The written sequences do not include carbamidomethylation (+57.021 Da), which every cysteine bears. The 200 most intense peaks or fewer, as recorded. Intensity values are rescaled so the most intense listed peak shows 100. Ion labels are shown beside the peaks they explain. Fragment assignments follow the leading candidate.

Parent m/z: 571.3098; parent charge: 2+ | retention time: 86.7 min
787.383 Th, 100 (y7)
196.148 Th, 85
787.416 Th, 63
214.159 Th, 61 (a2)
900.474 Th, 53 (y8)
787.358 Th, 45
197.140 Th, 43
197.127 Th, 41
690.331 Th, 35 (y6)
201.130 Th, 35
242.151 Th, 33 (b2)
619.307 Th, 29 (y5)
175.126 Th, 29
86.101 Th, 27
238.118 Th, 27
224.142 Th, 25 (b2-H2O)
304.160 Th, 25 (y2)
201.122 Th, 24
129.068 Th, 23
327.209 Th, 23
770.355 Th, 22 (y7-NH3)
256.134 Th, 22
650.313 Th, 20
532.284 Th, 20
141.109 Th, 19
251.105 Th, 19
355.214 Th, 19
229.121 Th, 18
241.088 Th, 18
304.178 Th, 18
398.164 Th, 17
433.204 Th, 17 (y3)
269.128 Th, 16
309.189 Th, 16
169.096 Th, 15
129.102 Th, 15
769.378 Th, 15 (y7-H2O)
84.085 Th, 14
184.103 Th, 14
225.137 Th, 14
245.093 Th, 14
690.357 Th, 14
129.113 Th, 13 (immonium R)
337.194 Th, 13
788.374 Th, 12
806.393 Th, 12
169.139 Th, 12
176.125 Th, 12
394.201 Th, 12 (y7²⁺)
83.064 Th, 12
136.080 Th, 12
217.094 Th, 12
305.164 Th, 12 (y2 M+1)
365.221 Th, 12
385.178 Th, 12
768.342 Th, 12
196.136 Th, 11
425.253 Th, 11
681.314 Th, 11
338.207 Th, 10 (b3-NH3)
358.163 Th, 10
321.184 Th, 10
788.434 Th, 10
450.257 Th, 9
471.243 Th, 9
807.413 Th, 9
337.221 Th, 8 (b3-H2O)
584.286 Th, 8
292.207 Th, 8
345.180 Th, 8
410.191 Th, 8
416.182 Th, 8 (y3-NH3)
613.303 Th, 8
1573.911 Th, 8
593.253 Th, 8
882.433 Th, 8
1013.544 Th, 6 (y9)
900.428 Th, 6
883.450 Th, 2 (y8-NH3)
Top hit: QILPASVEER (prob. 99%)
Calculated monoisotopic mass: 1140.6139 Da | Species: Helicobacter pylori | Observed mass: 1140.605 Da

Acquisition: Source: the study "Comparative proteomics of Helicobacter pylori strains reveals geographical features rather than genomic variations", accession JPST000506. Sample details: organism: Helicobacter pylori. Enzymatic digestion was performed using trypsin.